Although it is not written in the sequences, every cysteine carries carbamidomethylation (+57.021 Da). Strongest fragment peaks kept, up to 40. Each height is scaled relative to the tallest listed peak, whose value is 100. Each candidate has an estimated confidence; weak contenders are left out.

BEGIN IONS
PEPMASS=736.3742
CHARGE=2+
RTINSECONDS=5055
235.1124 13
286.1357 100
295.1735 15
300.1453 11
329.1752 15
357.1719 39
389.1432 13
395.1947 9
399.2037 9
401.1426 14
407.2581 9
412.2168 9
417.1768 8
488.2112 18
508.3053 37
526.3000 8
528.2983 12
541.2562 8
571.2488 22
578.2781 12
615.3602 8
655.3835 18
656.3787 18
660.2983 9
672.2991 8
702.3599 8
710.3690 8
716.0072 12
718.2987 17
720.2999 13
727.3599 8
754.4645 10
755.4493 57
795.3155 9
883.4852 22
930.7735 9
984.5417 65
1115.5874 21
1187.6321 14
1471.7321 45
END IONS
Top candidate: VADAMTEVFTLFK
Assignment confidence: 0.50
Runners-up: VADAMTEVFTIFK (prob. 0.50)
I/L variants: identical fragment masses.
Assigned peaks for the leading candidate:
286.1357 b3
984.5417 y8
1471.7321 precursor
357.1719 b4
508.3053 y4
571.2488 b6-H2O
883.4852 y7
1115.5874 y9
488.2112 b5
655.3835 y5
718.2987 b7
329.1752 a4
389.1432 internal-ADAM
407.2581 y3
727.3599 precursor-H2O++

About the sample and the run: Proteins were digested with trypsin.